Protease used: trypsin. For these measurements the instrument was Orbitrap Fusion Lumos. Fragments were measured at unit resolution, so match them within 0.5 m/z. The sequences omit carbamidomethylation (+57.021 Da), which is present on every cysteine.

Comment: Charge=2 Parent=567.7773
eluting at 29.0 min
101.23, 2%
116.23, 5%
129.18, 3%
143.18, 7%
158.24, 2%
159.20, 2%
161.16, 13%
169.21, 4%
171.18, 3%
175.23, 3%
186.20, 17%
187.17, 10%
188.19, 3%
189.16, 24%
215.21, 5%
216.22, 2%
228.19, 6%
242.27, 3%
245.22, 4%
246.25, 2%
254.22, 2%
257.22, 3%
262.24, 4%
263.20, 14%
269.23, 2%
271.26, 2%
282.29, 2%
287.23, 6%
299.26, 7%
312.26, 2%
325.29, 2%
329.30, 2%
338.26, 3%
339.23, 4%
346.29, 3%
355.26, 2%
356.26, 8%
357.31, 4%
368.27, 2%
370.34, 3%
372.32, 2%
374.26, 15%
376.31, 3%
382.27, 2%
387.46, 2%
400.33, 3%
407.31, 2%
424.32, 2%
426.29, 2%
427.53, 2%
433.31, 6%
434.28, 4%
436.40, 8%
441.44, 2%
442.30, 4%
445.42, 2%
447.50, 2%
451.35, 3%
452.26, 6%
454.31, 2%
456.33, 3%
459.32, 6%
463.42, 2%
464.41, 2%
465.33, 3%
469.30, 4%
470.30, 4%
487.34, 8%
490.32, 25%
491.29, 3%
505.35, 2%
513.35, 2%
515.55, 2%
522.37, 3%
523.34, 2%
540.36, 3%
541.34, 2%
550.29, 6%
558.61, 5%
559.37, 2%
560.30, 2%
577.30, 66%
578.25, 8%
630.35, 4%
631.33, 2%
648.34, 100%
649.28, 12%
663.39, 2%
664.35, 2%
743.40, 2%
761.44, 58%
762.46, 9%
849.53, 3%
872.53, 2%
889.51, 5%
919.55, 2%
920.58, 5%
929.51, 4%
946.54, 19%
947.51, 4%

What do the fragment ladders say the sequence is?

With m/z 567.7773 and charge 2+, the precursor has a neutral mass of 1133.540 Da.

Starting from water plus a proton (19.018), the y series reads from the C-terminus:
y1 175.23: +156.21 = R
y2 262.24: +87.01 = S
y3 376.31: +114.07 = N
y4 433.31: +57.00 = G
y5 490.32: +57.01 = G
y6 577.30: +86.98 = S
y7 648.34: +71.04 = A
y8 761.44: +113.10 = L/I
y9 889.51: +128.07 = K/Q
y10 946.54: +57.03 = G
The whole peptide (MH+) lies 188.01 above the last y ion, matching maybe G + M, or S + T; order not shown

b ladder from the N-terminus, baseline proton = 1.007:
b2 189.16: +188.15 = maybe G + M, or S + T; order not shown
b4 374.26: +185.10 = maybe A + N, or G + K/Q; order not shown
b5 487.34: +113.08 = L/I

Combined: <gap 188.15>G(K/Q)LASGGNSR. These steps give only the mass of each gap. L = Leu or Ile.

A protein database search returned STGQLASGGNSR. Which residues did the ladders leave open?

The gap of 188.15 is ST, calculated 188.080.
Its calculated mass is 1133.543 Da, and the precursor gives 1133.540.

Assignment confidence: 99%
Fragment annotation: a2 at 161.16 | b2-H2O at 171.18 | y1 at 175.23 | b2 at 189.16 | b3-H2O at 228.19 | y2-NH3 at 245.22 | y2 at 262.24 | a4 at 346.29 | b4-H2O at 356.26 | b4 at 374.26 | y3 at 376.31 | y4 at 433.31 | y9-H2O(2+) at 436.40 | a5 at 459.32 | b5-H2O at 469.30 | b5-NH3 at 470.30 | b5 at 487.34 | y5 at 490.32 | y5 isotope at 491.29 | b6-H2O at 540.36 | y6 at 577.30 | y6 isotope at 578.25 | y7-H2O at 630.35 | y7 at 648.34 | y7 isotope at 649.28 | y8 at 761.44 | y8 isotope at 762.46 | y9 at 889.51 | y10-NH3 at 929.51 | y10 at 946.54 | y10 isotope at 947.51